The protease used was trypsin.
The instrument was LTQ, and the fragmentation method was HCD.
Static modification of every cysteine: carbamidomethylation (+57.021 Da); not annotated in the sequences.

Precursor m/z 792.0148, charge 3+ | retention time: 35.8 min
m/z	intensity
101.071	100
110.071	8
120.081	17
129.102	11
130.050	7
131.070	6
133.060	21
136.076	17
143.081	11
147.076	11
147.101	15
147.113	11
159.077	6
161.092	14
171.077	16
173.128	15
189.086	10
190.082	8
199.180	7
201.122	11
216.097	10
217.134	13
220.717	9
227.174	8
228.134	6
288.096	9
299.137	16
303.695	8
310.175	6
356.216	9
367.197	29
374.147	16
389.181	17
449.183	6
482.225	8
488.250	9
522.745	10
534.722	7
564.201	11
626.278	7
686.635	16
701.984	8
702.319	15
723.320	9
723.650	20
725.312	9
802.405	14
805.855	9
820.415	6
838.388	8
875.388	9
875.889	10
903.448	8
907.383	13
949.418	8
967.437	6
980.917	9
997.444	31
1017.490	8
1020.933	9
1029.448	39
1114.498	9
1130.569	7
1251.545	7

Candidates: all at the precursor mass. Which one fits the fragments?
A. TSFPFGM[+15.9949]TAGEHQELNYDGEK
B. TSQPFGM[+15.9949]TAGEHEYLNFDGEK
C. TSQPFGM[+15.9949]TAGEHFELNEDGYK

The answer is C. How many b and y ions does each candidate match? 5 for A, 8 for B and 14 for C.

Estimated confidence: near certain, 99%
Peak labels: 101.071 imm. Q, 110.071 imm. H, 120.081 imm. F, 129.102 y1-H2O, 136.076 imm. Y, 147.076 y2-NH3²⁺, 147.113 y1, 161.092 a2, 171.077 b2-H2O, 189.086 b2, 299.137 b3-H2O, 310.175 y2, 367.197 y3, 449.183 internal-PFGM[+15.9949], 482.225 y4, 626.278 y10²⁺, 686.635 y18³⁺, 725.312 y6, 838.388 y7, 875.388 y16-CH4SO²⁺, 875.889 y16-CH4SO²⁺+i, 907.383 y16²⁺, 949.418 y8-H2O, 967.437 y8, 980.917 y17²⁺, 997.444 y18-CH4SO²⁺, 1020.933 y18-NH3²⁺, 1029.448 y18²⁺, 1114.498 y9, 1251.545 y10